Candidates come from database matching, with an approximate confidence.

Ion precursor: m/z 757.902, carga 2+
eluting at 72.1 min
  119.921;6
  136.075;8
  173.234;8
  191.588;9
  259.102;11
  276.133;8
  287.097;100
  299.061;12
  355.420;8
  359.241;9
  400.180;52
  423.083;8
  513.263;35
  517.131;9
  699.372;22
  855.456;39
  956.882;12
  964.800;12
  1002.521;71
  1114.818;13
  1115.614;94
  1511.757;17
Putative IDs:
1. [Carbamidomethyl]-NDIIFVGPGADAIR: 30%
2. ND[Carbamidomethyl]IIFVGPGADAIR: 10%
3. anything else: 60%
The peaks do not settle the modification site.
Fragment annotation for the first candidate:
359.241 → y3
699.372 → y7
855.456 → y9
1002.521 → y10
1115.614 → y11
287.097 → b2
400.180 → b3
513.263 → b4
259.102 → a2

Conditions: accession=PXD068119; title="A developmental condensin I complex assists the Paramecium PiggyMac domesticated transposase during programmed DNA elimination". The sample originates from Paramecium tetraurelia. enzyme=trypsin. Instrument used: timsTOF Pro 2.